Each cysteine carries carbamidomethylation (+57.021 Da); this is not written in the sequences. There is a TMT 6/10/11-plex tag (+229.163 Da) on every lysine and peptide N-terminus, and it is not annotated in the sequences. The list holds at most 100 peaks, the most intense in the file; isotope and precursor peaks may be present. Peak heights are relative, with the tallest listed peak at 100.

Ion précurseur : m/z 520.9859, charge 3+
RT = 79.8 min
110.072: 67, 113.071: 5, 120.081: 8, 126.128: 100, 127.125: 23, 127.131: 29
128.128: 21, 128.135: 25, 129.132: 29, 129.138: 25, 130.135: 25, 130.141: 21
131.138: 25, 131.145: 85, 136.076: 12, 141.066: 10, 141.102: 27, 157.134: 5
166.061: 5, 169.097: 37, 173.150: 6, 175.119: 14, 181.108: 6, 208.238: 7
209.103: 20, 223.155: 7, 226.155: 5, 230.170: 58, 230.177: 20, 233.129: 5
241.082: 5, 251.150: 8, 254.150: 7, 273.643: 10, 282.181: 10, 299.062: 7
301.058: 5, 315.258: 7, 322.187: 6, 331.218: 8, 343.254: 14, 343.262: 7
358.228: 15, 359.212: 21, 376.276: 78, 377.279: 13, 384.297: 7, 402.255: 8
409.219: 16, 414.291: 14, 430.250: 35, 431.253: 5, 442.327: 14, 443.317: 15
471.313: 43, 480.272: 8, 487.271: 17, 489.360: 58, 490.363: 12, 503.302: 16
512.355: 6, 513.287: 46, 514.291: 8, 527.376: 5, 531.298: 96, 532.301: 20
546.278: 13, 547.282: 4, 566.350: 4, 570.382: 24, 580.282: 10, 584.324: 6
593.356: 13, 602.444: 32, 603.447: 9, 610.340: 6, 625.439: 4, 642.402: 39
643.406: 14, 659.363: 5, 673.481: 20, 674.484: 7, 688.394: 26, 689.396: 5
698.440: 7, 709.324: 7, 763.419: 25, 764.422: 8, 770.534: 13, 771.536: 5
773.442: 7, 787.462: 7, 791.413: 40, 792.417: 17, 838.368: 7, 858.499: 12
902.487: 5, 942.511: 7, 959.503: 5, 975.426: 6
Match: EATPYPALIK [0.99]
Modifications: only the fixed ones | Formula: C68[13C]8H123N13[15N]2O19 | Precursor mass error: +1.9 ppm | Matched intensity: 61% | Bonds covered: 8 of 9 | Species: Homo sapiens | Order not shown by the fragments: P4-Y5
Assigned peaks:
m/z 126.128: reporter
m/z 127.125: reporter
m/z 127.131: reporter
m/z 128.128: reporter
m/z 128.135: reporter
m/z 129.132: reporter
m/z 129.138: reporter
m/z 130.135: reporter
m/z 130.141: reporter
m/z 131.138: reporter
m/z 131.145: reporter
m/z 136.076: imm(Y)
m/z 230.170: cleaved tag
m/z 282.181: int(PAL)
m/z 331.218: a1
m/z 359.212: b1
m/z 376.276: y1
m/z 377.279: y1+i
m/z 402.255: a2
m/z 430.250: b2
m/z 431.253: b2+i
m/z 489.360: y2
m/z 490.363: y2+i
m/z 503.302: a3
m/z 513.287: b3-H2O
m/z 514.291: b3-H2O+i
m/z 531.298: b3
m/z 532.301: b3+i
m/z 566.350: y8^2
m/z 593.356: y9-NH3^2
m/z 602.444: y3
m/z 603.447: y3+i
m/z 610.340: b4-H2O
m/z 673.481: y4
m/z 674.484: y4+i
m/z 763.419: a5
m/z 764.422: a5+i
m/z 770.534: y5
m/z 771.536: y5+i
m/z 791.413: b5
m/z 792.417: b5+i
m/z 959.503: b7
Apparently also in the isolation window: LALDMEIHAYR, 3+, precursor 520.95. Ions: y1 175.119, y3 409.219, b2 414.291, b3 527.376, y4 546.278, b4 642.402, y5 659.363, b5 773.442, b6 902.487

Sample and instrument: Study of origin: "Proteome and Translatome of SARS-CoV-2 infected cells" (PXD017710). The sample originates from Homo sapiens. Sample conditions: run type: fraction series; material: cells; fraction: 4. The proteins were cleaved with trypsin. Spectra from Q Exactive HF, fragmentation method HCD.